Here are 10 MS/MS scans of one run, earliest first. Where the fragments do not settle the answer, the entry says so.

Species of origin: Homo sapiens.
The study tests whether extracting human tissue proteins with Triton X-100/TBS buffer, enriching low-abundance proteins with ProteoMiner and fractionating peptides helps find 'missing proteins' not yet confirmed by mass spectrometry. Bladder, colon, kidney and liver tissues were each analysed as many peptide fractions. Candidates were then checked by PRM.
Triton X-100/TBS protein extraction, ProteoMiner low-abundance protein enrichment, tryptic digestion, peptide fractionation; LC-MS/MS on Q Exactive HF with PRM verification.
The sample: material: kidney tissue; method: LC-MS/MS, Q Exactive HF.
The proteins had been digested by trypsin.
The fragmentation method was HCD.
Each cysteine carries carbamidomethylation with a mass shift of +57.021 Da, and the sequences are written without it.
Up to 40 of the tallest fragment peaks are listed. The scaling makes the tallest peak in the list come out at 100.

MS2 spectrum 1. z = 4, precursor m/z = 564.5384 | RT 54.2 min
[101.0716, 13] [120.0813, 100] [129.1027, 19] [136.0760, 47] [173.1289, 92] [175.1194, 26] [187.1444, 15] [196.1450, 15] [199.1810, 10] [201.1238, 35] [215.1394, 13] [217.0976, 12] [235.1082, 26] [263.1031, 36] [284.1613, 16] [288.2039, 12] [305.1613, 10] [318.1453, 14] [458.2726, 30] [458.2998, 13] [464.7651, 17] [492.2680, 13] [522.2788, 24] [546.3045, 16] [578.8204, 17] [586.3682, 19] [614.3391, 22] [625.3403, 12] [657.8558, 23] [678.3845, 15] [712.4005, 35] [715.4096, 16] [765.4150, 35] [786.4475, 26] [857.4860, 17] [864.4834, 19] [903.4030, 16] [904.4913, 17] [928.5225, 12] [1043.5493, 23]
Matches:
1. TVTSFYNQSAIDAAAEKPSVR - high
Modified residues: none; Calculated mass: 2254.1230 Da; Residues whose order the peaks leave open: T1-V2, T3-Q8, P18-V20
What each peak is:
[101.0716, 13] [imm. Q] [120.0813, 100] [imm. F] [129.1027, 19] [?] [136.0760, 47] [imm. Y] [173.1289, 92] [a2] [175.1194, 26] [y1] [187.1444, 15] [?] [196.1450, 15] [?] [199.1810, 10] [?] [201.1238, 35] [b2] [215.1394, 13] [?] [217.0976, 12] [internal SF-H2O] [235.1082, 26] [internal SF] [263.1031, 36] [?] [284.1613, 16] [b3-H2O] [288.2039, 12] [?] [305.1613, 10] [?] [318.1453, 14] [?] [458.2726, 30] [y4] [458.2998, 13] [?] [464.7651, 17] [y9^2] [492.2680, 13] [?] [522.2788, 24] [y10^2] [546.3045, 16] [?] [578.8204, 17] [y11^2] [586.3682, 19] [y5] [614.3391, 22] [y12^2] [625.3403, 12] [?] [657.8558, 23] [y13^2] [678.3845, 15] [?] [712.4005, 35] [?] [715.4096, 16] [y6] [765.4150, 35] [?] [786.4475, 26] [y7] [857.4860, 17] [y8] [864.4834, 19] [?] [903.4030, 16] [?] [904.4913, 17] [?] [928.5225, 12] [y9] [1043.5493, 23] [y10]

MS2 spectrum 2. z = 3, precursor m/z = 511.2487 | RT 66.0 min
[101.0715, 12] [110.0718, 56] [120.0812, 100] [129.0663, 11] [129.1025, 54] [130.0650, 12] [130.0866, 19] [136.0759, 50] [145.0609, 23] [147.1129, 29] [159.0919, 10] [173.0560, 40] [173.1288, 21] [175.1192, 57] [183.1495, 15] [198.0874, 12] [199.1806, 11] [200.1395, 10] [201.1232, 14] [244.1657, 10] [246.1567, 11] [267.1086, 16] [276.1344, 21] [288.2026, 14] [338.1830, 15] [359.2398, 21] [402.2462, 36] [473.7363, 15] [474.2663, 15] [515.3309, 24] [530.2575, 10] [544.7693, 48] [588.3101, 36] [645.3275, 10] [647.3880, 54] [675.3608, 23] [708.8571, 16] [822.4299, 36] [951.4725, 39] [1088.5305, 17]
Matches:
1. N(deam)GASIHEFCINLR - high
Modified residues: deamidation on N1; Calculated mass: 1530.7249 Da; Residues whose order the peaks leave open: A3-I5
What each peak is:
[101.0715, 12] [internal GA-CO] [110.0718, 56] [imm. H] [120.0812, 100] [imm. F] [129.0663, 11] [internal GA] [129.1025, 54] [?] [130.0650, 12] [?] [130.0866, 19] [?] [136.0759, 50] [?] [145.0609, 23] [a2] [147.1129, 29] [?] [159.0919, 10] [?] [173.0560, 40] [b2] [173.1288, 21] [internal SI-CO] [175.1192, 57] [y1] [183.1495, 15] [?] [198.0874, 12] [?] [199.1806, 11] [?] [200.1395, 10] [?] [201.1232, 14] [internal SI] [244.1657, 10] [?] [246.1567, 11] [?] [267.1086, 16] [internal HE] [276.1344, 21] [?] [288.2026, 14] [y2] [338.1830, 15] [y5^2] [359.2398, 21] [?] [402.2462, 36] [y3] [473.7363, 15] [?] [474.2663, 15] [?] [515.3309, 24] [y4] [530.2575, 10] [?] [544.7693, 48] [y8^2] [588.3101, 36] [?] [645.3275, 10] [?] [647.3880, 54] [?] [675.3608, 23] [y5] [708.8571, 16] [y12^2] [822.4299, 36] [y6] [951.4725, 39] [y7] [1088.5305, 17] [y8]

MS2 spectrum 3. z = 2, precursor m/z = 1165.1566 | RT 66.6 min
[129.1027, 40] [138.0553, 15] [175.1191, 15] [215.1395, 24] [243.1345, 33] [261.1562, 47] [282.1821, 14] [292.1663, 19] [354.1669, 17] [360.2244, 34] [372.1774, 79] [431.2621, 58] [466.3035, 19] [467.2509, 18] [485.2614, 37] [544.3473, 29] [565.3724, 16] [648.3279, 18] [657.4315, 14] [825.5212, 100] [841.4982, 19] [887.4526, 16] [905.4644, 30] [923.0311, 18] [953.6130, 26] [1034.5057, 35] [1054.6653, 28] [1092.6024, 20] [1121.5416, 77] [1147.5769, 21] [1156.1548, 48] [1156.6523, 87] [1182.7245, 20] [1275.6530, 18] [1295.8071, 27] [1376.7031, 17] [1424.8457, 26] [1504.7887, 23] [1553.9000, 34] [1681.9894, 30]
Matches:
1. ELELYKEELQTKPALLAVNK - high
Modified residues: none; Calculated mass: 2328.2941 Da; Residues whose order the peaks leave open: E1-L2, P13-A14, N19-K20
What each peak is:
[129.1027, 40] [y1-H2O] [138.0553, 15] [?] [175.1191, 15] [?] [215.1395, 24] [a2] [243.1345, 33] [b2] [261.1562, 47] [y2] [282.1821, 14] [internal PAL] [292.1663, 19] [internal YK] [354.1669, 17] [b3-H2O] [360.2244, 34] [y3] [372.1774, 79] [b3] [431.2621, 58] [y4] [466.3035, 19] [internal PALLA] [467.2509, 18] [b4-H2O] [485.2614, 37] [b4] [544.3473, 29] [y5] [565.3724, 16] [internal PALLAV] [648.3279, 18] [b5] [657.4315, 14] [y6] [825.5212, 100] [y8] [841.4982, 19] [y15^2] [887.4526, 16] [b7-H2O] [905.4644, 30] [b7] [923.0311, 18] [y16^2] [953.6130, 26] [y9] [1034.5057, 35] [b8] [1054.6653, 28] [y10] [1092.6024, 20] [?] [1121.5416, 77] [?] [1147.5769, 21] [?] [1156.1548, 48] [prec-H2O^2] [1156.6523, 87] [prec-NH3^2] [1182.7245, 20] [y11] [1275.6530, 18] [b10] [1295.8071, 27] [y12] [1376.7031, 17] [b11] [1424.8457, 26] [y13] [1504.7887, 23] [b12] [1553.9000, 34] [y14] [1681.9894, 30] [y15]

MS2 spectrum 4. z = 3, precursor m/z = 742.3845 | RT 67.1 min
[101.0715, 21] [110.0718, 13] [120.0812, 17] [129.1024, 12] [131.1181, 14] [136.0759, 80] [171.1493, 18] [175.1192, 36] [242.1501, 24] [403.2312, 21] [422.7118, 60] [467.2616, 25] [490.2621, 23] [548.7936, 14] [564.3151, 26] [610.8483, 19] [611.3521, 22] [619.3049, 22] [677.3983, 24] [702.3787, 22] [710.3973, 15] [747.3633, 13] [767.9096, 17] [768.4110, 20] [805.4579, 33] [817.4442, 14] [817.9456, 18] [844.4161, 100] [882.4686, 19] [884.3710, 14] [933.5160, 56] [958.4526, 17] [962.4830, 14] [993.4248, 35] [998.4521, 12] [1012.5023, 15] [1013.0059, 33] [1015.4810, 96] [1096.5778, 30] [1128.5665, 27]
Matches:
1. ILHAELQQYLGNPQESLDR with an M+1 precursor - fairly high
Modified residues: none; Calculated mass: 2223.1284 Da; Residues whose order the peaks leave open: I1-E5, L17-D18
What each peak is:
[101.0715, 21] [imm. Q] [110.0718, 13] [imm. H] [120.0812, 17] [?] [129.1024, 12] [?] [131.1181, 14] [?] [136.0759, 80] [imm. Y] [171.1493, 18] [?] [175.1192, 36] [y1] [242.1501, 24] [internal LQ] [403.2312, 21] [y3] [422.7118, 60] [y7^2] [467.2616, 25] [b8^2] [490.2621, 23] [y4] [548.7936, 14] [b9^2] [564.3151, 26] [b5] [610.8483, 19] [?] [611.3521, 22] [?] [619.3049, 22] [y5] [677.3983, 24] [b6] [702.3787, 22] [?] [710.3973, 15] [?] [747.3633, 13] [y6] [767.9096, 17] [?] [768.4110, 20] [?] [805.4579, 33] [b7] [817.4442, 14] [?] [817.9456, 18] [?] [844.4161, 100] [y7] [882.4686, 19] [?] [884.3710, 14] [?] [933.5160, 56] [b8] [958.4526, 17] [y8] [962.4830, 14] [?] [993.4248, 35] [?] [998.4521, 12] [y9-NH3] [1012.5023, 15] [?] [1013.0059, 33] [?] [1015.4810, 96] [y9] [1096.5778, 30] [b9] [1128.5665, 27] [y10]

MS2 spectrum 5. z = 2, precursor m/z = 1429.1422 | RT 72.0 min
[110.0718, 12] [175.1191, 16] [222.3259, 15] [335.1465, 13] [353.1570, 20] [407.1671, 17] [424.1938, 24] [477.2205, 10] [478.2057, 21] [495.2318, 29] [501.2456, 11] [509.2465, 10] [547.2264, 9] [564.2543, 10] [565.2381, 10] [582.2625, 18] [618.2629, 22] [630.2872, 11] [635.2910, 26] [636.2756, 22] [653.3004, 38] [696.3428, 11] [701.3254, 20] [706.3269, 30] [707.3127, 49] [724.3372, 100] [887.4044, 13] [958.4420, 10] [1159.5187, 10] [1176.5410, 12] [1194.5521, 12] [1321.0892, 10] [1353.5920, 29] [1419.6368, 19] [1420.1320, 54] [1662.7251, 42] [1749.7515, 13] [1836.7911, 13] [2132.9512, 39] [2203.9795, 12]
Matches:
1. QSHAASAAPQASSPPDYTMAWAEYYR with an M+1 precursor - fairly high
Modified residues: none; Calculated mass: 2855.2609 Da; Residues whose order the peaks leave open: Q1-S2, P9-A11, P14-D16, Y17-M19
What each peak is:
[110.0718, 12] [imm. H] [175.1191, 16] [y1] [222.3259, 15] [?] [335.1465, 13] [b3-H2O] [353.1570, 20] [b3] [407.1671, 17] [b4-NH3] [424.1938, 24] [b4] [477.2205, 10] [b5-H2O] [478.2057, 21] [b5-NH3] [495.2318, 29] [b5] [501.2456, 11] [y3] [509.2465, 10] [?] [547.2264, 9] [?] [564.2543, 10] [b6-H2O] [565.2381, 10] [b6-NH3] [582.2625, 18] [b6] [618.2629, 22] [?] [630.2872, 11] [y4] [635.2910, 26] [b7-H2O] [636.2756, 22] [b7-NH3] [653.3004, 38] [b7] [696.3428, 11] [a8] [701.3254, 20] [y5] [706.3269, 30] [b8-H2O] [707.3127, 49] [b8-NH3] [724.3372, 100] [b8] [887.4044, 13] [y6] [958.4420, 10] [y7] [1159.5187, 10] [?] [1176.5410, 12] [b13-H2O] [1194.5521, 12] [b13] [1321.0892, 10] [y24^2] [1353.5920, 29] [y10] [1419.6368, 19] [prec-H2O^2] [1420.1320, 54] [prec-NH3^2] [1662.7251, 42] [y13] [1749.7515, 13] [y14] [1836.7911, 13] [y15] [2132.9512, 39] [y18] [2203.9795, 12] [y19]

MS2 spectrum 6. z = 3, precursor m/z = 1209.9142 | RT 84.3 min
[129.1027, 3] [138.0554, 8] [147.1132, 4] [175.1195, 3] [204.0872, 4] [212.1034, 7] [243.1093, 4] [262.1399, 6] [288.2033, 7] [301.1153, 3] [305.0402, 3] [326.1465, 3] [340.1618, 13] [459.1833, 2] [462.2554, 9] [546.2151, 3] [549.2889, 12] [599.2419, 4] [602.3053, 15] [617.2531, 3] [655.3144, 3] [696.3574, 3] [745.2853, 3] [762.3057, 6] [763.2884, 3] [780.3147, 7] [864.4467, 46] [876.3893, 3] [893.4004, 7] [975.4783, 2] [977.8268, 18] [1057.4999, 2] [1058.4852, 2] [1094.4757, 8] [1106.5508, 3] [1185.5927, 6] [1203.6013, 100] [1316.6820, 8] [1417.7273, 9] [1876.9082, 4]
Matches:
1. TSQNDAYLNSPSLNFVTDNQTLPNQPAFSSIDK with an M+1 precursor - fairly high
Modified residues: none; Calculated mass: 3625.7172 Da; Residues whose order the peaks leave open: T1-D5, N9-S10, P11-Q20, N24-Q25, P26-A27, S30-I31
What each peak is:
[129.1027, 3] [y1-H2O] [138.0554, 8] [?] [147.1132, 4] [y1] [175.1195, 3] [?] [204.0872, 4] [?] [212.1034, 7] [internal PN] [243.1093, 4] [internal QN] [262.1399, 6] [y2] [288.2033, 7] [?] [301.1153, 3] [internal NDA] [305.0402, 3] [?] [326.1465, 3] [?] [340.1618, 13] [internal PNQ] [459.1833, 2] [internal TDNQ] [462.2554, 9] [y4] [546.2151, 3] [b5] [549.2889, 12] [y5] [599.2419, 4] [b6-H2O] [602.3053, 15] [y11^2] [617.2531, 3] [b6] [655.3144, 3] [?] [696.3574, 3] [y6] [745.2853, 3] [?] [762.3057, 6] [b7-H2O] [763.2884, 3] [b7-NH3] [780.3147, 7] [b7] [864.4467, 46] [y8] [876.3893, 3] [?] [893.4004, 7] [b8] [975.4783, 2] [y9-NH3] [977.8268, 18] [?] [1057.4999, 2] [?] [1058.4852, 2] [?] [1094.4757, 8] [b10] [1106.5508, 3] [y10] [1185.5927, 6] [y11-H2O] [1203.6013, 100] [y11] [1316.6820, 8] [y12] [1417.7273, 9] [y13] [1876.9082, 4] [?]

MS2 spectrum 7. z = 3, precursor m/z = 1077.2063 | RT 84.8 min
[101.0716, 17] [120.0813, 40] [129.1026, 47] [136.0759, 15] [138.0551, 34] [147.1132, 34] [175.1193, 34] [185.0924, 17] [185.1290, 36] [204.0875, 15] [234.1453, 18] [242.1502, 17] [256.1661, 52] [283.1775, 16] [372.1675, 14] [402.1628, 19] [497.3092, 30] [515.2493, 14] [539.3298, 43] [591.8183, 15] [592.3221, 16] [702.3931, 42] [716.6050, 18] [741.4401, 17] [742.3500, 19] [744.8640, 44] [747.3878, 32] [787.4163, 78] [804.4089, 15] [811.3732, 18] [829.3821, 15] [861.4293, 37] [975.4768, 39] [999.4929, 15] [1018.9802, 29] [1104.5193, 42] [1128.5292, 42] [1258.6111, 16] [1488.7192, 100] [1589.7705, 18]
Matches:
1. LAALQLMQQNASQLETPSSLENGGPSSLESK with an M+1 precursor - fairly high
Modified residues: none; Calculated mass: 3227.5980 Da; Residues whose order the peaks leave open: L1-A2, L4-Q5, L6-M7, Q8-E15, P17-L20, P25-E29
What each peak is:
[101.0716, 17] [imm. Q] [120.0813, 40] [?] [129.1026, 47] [y1-H2O] [136.0759, 15] [?] [138.0551, 34] [?] [147.1132, 34] [y1] [175.1193, 34] [?] [185.0924, 17] [internal PS] [185.1290, 36] [b2] [204.0875, 15] [?] [234.1453, 18] [y2] [242.1502, 17] [internal LQ] [256.1661, 52] [b3] [283.1775, 16] [?] [372.1675, 14] [?] [402.1628, 19] [?] [497.3092, 30] [b5] [515.2493, 14] [?] [539.3298, 43] [?] [591.8183, 15] [?] [592.3221, 16] [?] [702.3931, 42] [?] [716.6050, 18] [?] [741.4401, 17] [b7] [742.3500, 19] [?] [744.8640, 44] [y15^2] [747.3878, 32] [y7] [787.4163, 78] [?] [804.4089, 15] [y8] [811.3732, 18] [?] [829.3821, 15] [?] [861.4293, 37] [y9] [975.4768, 39] [y10] [999.4929, 15] [?] [1018.9802, 29] [?] [1104.5193, 42] [y11] [1128.5292, 42] [?] [1258.6111, 16] [?] [1488.7192, 100] [y15] [1589.7705, 18] [y16]

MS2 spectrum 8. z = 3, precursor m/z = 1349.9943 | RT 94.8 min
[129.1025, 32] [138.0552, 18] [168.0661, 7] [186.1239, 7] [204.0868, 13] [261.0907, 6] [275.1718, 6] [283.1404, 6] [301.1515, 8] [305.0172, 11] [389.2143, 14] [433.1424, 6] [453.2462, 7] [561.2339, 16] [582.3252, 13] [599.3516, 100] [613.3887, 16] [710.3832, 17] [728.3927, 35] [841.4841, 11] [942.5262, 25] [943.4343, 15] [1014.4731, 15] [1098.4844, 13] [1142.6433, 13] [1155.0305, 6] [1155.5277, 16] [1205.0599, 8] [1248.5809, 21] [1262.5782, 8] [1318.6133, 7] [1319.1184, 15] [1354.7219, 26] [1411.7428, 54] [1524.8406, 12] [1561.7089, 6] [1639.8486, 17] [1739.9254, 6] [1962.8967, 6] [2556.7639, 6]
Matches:
1. MEDGKPVWAPHPTDGFQMGNIVDIGPDSLTIEPLNQK with an M+1 precursor - fairly high
Modified residues: none; Calculated mass: 4045.9554 Da; Residues whose order the peaks leave open: M1-E2, D3-G4, P6-W8, P10-H11, P12-D14, G15-N20, P26-D27, S28-L29, P33-L34, Q36-K37
What each peak is:
[129.1025, 32] [y1-H2O] [138.0552, 18] [?] [168.0661, 7] [?] [186.1239, 7] [internal GK] [204.0868, 13] [?] [261.0907, 6] [b2] [275.1718, 6] [y2] [283.1404, 6] [?] [301.1515, 8] [internal DGK] [305.0172, 11] [?] [389.2143, 14] [y3] [433.1424, 6] [b4] [453.2462, 7] [internal PLNQ] [561.2339, 16] [b5] [582.3252, 13] [y5-NH3] [599.3516, 100] [y5] [613.3887, 16] [?] [710.3832, 17] [y6-H2O] [728.3927, 35] [y6] [841.4841, 11] [y7] [942.5262, 25] [y8] [943.4343, 15] [b8] [1014.4731, 15] [b9] [1098.4844, 13] [b20^2] [1142.6433, 13] [y10] [1155.0305, 6] [b21^2] [1155.5277, 16] [b21^2+i] [1205.0599, 8] [?] [1248.5809, 21] [b11] [1262.5782, 8] [?] [1318.6133, 7] [b24^2] [1319.1184, 15] [b24^2+i] [1354.7219, 26] [y12] [1411.7428, 54] [y13] [1524.8406, 12] [y14] [1561.7089, 6] [b14] [1639.8486, 17] [y15] [1739.9254, 6] [?] [1962.8967, 6] [?] [2556.7639, 6] [?]

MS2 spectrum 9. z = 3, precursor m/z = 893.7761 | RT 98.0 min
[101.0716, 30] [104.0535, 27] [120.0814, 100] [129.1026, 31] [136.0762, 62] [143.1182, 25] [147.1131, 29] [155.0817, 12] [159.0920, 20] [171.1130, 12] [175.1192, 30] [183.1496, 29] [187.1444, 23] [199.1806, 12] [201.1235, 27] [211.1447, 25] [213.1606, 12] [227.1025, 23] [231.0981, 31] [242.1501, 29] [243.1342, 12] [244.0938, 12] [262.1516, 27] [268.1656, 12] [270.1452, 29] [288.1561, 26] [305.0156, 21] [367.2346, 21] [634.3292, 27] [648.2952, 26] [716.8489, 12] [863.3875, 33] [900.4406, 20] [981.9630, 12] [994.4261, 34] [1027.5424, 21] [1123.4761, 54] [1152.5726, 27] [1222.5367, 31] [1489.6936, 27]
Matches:
1. SSLAASSSLSSIVGPLVEMNTGEAESR - fairly high
Modified residues: none; Calculated mass: 2678.3069 Da; Residues whose order the peaks leave open: S1-L3, A4-V13, P15-L16, N20-T21, G22-E25
What each peak is:
[101.0716, 30] [?] [104.0535, 27] [imm. M] [120.0814, 100] [?] [129.1026, 31] [?] [136.0762, 62] [?] [143.1182, 25] [?] [147.1131, 29] [?] [155.0817, 12] [?] [159.0920, 20] [?] [171.1130, 12] [?] [175.1192, 30] [y1] [183.1496, 29] [?] [187.1444, 23] [?] [199.1806, 12] [?] [201.1235, 27] [?] [211.1447, 25] [?] [213.1606, 12] [?] [227.1025, 23] [?] [231.0981, 31] [?] [242.1501, 29] [?] [243.1342, 12] [?] [244.0938, 12] [?] [262.1516, 27] [y2] [268.1656, 12] [internal GPL] [270.1452, 29] [b3-H2O] [288.1561, 26] [b3] [305.0156, 21] [?] [367.2346, 21] [internal IVGP] [634.3292, 27] [?] [648.2952, 26] [y6] [716.8489, 12] [y13^2] [863.3875, 33] [y8] [900.4406, 20] [?] [981.9630, 12] [?] [994.4261, 34] [y9] [1027.5424, 21] [?] [1123.4761, 54] [y10] [1152.5726, 27] [?] [1222.5367, 31] [y11] [1489.6936, 27] [y14]

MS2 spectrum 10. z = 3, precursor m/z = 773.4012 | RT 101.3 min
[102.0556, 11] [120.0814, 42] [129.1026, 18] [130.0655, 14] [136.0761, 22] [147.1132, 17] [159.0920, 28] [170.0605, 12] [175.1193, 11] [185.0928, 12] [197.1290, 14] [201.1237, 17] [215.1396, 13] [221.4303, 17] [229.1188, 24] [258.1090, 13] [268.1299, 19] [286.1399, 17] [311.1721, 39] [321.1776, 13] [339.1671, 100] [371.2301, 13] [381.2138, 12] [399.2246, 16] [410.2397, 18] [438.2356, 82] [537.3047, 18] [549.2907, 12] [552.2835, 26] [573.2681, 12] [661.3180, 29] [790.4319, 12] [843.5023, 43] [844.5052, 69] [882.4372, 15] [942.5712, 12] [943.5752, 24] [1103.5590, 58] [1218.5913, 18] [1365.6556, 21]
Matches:
1. AN(deam)GIVVPSTIFDPSELQDLSSK - medium
2. ANGIVVPSTIFDPSELQDLSSK with an M+1 precursor - very low
Deamidation and a 13C precursor both add about 1 Da.
What each peak is (best match):
[102.0556, 11] [imm. E] [120.0814, 42] [imm. F] [129.1026, 18] [y1-H2O] [130.0655, 14] [?] [136.0761, 22] [?] [147.1132, 17] [y1] [159.0920, 28] [?] [170.0605, 12] [?] [175.1193, 11] [?] [185.0928, 12] [internal PS] [197.1290, 14] [internal VP] [201.1237, 17] [internal LS] [215.1396, 13] [internal TI] [221.4303, 17] [?] [229.1188, 24] [internal DL] [258.1090, 13] [?] [268.1299, 19] [?] [286.1399, 17] [internal N(deam)GI] [311.1721, 39] [?] [321.1776, 13] [y3] [339.1671, 100] [b4-H2O] [371.2301, 13] [?] [381.2138, 12] [?] [399.2246, 16] [internal PSTI] [410.2397, 18] [?] [438.2356, 82] [b5-H2O] [537.3047, 18] [b6-H2O] [549.2907, 12] [y5] [552.2835, 26] [y10^2] [573.2681, 12] [?] [661.3180, 29] [internal PSTIFD] [790.4319, 12] [y7] [843.5023, 43] [?] [844.5052, 69] [?] [882.4372, 15] [y16^2] [942.5712, 12] [?] [943.5752, 24] [?] [1103.5590, 58] [y10] [1218.5913, 18] [y11] [1365.6556, 21] [y12]